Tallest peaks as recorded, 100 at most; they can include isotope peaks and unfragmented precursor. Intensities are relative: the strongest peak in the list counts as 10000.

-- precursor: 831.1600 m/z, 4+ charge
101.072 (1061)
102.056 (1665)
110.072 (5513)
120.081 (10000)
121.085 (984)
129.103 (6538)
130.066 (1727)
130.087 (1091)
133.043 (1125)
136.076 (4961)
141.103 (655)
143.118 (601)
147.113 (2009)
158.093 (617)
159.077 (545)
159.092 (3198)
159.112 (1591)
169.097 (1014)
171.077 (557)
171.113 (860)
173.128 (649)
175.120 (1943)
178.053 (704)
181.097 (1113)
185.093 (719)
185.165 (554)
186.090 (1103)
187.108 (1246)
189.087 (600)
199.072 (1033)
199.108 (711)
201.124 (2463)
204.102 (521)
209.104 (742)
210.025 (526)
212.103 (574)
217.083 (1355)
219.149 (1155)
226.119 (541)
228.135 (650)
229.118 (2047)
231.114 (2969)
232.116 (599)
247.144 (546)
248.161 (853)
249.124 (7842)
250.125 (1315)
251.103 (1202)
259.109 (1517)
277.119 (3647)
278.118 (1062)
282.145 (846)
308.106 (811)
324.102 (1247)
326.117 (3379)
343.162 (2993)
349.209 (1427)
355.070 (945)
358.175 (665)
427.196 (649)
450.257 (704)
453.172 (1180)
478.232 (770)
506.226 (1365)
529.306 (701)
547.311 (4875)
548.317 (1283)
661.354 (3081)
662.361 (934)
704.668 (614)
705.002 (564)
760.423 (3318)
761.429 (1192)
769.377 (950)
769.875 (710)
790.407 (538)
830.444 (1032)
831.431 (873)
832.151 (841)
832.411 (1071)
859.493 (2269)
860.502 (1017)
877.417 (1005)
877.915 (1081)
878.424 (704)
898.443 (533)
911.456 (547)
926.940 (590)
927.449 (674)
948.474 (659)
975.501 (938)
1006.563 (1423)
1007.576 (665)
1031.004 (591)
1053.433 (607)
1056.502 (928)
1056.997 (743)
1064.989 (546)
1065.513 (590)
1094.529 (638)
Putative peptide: EFVSESGVKYHINSVHAEDWFVVNPTTTK selected as M+1
Estimated confidence: fair
Competing matches: EFVSESGVKYHIN[Deamidated]SVHAEDWFVVNPTTTK (speculative)
Organism: Homo sapiens
Identified fragments (best match): 102.06 -> a1, 110.07 -> immonium H, 120.08 -> immonium F, 121.09 -> immonium F iso1, 129.10 -> y1-H2O, 130.09 -> y1-NH3, 136.08 -> immonium Y, 147.11 -> y1, 159.09 -> immonium W, 159.11 -> int(VS-CO), 169.10 -> int(VS-H2O), 171.11 -> int(PT-CO), 181.10 -> int(PT-H2O), 187.11 -> int(VS), 189.09 -> int(SE-CO), 199.07 -> int(SE-H2O), 199.11 -> int(PT), 209.10 -> int(HA), 212.10 -> int(NP), 217.08 -> int(SE), 219.15 -> int(FV-CO), 228.14 -> int(IN), 247.14 -> int(FV), 248.16 -> y2, 249.12 -> a2, 250.13 -> a2 iso1, 259.11 -> b2-H2O, 277.12 -> b2, 349.21 -> y3, 358.18 -> b3-H2O, 450.26 -> y4, 453.17 -> int(HAED), 547.31 -> y5, 548.32 -> y5 iso1, 661.35 -> y6, 662.36 -> y6 iso1, 760.42 -> y7, 761.43 -> y7 iso1, 859.49 -> y8, 860.50 -> y8 iso1, 898.44 -> b16-H2O++, 1006.56 -> y9

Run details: Sample organism: Homo sapiens. Experimental condition: material: peripheral blood mononuclear cells; treatment: untreated control; extract: nuclear proteins; method: Q Exactive LC-MS/MS. The peptides result from digestion with trypsin. Fragmentation method: HCD.